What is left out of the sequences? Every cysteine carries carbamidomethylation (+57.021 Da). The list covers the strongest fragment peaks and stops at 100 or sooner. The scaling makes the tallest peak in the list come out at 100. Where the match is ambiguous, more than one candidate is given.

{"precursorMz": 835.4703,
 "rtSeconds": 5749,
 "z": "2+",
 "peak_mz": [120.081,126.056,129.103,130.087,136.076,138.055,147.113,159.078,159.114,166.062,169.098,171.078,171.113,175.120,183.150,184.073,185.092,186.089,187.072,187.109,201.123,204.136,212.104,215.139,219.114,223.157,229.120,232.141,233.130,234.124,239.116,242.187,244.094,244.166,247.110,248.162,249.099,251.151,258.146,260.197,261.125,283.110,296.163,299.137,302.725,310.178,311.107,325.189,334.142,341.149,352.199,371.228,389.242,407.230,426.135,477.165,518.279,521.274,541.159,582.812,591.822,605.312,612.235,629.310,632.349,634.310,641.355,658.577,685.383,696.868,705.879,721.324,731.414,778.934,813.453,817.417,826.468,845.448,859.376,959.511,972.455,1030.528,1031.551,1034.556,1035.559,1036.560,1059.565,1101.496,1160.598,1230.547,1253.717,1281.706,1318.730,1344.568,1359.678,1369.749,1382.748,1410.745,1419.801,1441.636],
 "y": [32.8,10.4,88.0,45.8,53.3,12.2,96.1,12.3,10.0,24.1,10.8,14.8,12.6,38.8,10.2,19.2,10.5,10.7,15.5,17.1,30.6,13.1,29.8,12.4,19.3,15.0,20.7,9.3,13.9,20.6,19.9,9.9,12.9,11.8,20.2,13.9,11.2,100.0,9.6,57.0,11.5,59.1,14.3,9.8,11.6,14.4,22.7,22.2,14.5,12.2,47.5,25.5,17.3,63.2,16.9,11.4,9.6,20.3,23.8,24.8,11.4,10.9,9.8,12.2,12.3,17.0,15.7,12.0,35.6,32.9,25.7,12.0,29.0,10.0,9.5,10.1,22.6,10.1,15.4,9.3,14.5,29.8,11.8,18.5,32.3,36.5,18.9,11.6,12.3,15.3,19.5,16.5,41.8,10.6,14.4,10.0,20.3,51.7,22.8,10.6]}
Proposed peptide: LHTPLRFESTVELK (0.99)
PTMs: none | Formula: C76H124N20O22 | Calculated monoisotopic mass: 1668.9199 Da | Explained intensity: 38% | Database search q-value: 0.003 | Stretches of unproven order: P4-T10
Marked peaks: 251.151 -> b2 | 147.113 -> y1 | 129.103 -> y1-H2O | 260.197 -> y2 | 1410.745 -> b12 | 352.199 -> b3 | 130.087 -> y1-NH3 | 1318.730 -> y11 | 696.868 -> b12-H2O++ | 120.081 -> Imm-F | 705.879 -> b12++ | 371.228 -> y3-H2O | 582.812 -> b10-H2O++ | 1419.801 -> y12 | 826.468 -> prec-H2O++ | 1382.748 -> a12 | 389.242 -> y3 | 1281.706 -> b11 | 641.355 -> b11++ | 223.157 -> a2 | 632.349 -> b11-H2O++ | 591.822 -> b10++ | 778.934 -> y13++ | 242.187 -> y2-H2O

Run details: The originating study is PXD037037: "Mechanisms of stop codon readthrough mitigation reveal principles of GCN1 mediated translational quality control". Species in the dataset: Caenorhabditis elegans and Homo sapiens. enzyme=trypsin. Data were collected with HCD fragmentation on Q Exactive HF.